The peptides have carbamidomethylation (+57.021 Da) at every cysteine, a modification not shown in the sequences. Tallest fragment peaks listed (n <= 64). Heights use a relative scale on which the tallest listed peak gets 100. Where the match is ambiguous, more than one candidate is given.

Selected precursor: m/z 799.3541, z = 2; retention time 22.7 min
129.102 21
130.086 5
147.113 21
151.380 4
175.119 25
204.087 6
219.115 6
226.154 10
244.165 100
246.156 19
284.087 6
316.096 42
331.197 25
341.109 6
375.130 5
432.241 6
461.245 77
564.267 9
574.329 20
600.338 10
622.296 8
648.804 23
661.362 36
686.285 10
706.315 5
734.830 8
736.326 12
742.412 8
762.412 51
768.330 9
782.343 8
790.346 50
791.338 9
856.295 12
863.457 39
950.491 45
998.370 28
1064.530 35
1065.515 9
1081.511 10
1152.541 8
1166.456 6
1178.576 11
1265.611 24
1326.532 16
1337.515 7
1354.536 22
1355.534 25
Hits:
1. EGDGSATTDAAPATSPK with a sodium ion in place of a proton (+21.982 Da); the site is not settled (0.90)
Source protein: Neuromodulin (Gap43, P06837); Protein positions: 82-98; Species: Mus musculus
Labelled peaks: y1 147.113 | y2 244.165 | y3 331.197 | y4 432.241 | y6 600.338 | y8 742.412 | y11 1081.511 | y12 1152.541 | y14²⁺ 648.804 | y15²⁺ 706.315 | y16²⁺ 734.830 | b9 856.295 | b11 998.370 | b13 1166.456 | b15 1354.536 | y1-H2O 129.102 | y1-NH3 130.086 | y2-H2O 226.154 | b3-H2O 284.087 | b4-H2O 341.109 | precursor-H2O²⁺ 790.346 | b15 isotope 1355.534

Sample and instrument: Organism of origin: Mus musculus. Conditions of this sample: material: whole brain; genotype: microglia-specific Grb2 knockout (Cx3cr1-Cre Grb2 fl/fl); health: hydrocephalus. Digestion protease: trypsin. Fragmentation was carried out by HCD, with Q Exactive Plus as the instrument.